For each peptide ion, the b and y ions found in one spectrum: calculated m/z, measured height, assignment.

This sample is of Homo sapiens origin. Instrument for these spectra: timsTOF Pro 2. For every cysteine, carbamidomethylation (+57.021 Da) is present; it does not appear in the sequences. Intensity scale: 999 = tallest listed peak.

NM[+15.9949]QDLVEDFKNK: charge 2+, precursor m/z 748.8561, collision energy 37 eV
262.086 754 b2
390.144 618 b3
505.171 999 b4
536.319 787 y4
618.255 567 b5
651.346 652 y5
717.324 601 b6
780.389 364 y6
846.366 186 b7
879.457 711 y7
961.393 313 b8
992.541 406 y8
1107.568 415 y9
1235.627 965 y10
1236.557 245 b10

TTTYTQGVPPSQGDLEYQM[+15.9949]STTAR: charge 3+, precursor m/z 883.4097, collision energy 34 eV
448.251 265 y4
487.224 77 y8²⁺
535.283 380 y5
551.745 500 y9²⁺
568.261 292 b5
608.287 188 y10²⁺
682.319 177 y6
694.312 365 y12²⁺
696.320 269 b6
753.341 238 b7
810.377 353 y7
850.383 138 y15²⁺
852.410 999 b8
898.910 726 y16²⁺
949.463 123 b9
973.441 265 y8
976.955 196 y18²⁺
1091.508 219 y20²⁺
1102.483 115 y9
1133.547 288 b11
1215.567 38 y10
1330.594 119 y11
1433.654 81 b14
1675.781 165 b16

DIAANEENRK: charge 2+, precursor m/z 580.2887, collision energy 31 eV
300.155 513 b3
371.193 478 b4
546.299 556 y4
675.342 174 y5
743.321 434 b7
789.385 999 y6
860.422 391 y7
931.459 495 y8
1013.465 217 b9

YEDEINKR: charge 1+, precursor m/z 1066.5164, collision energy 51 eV
408.140 308 b3
530.341 999 y4
650.267 486 b5
659.383 420 y5
774.410 990 y6
892.405 448 b7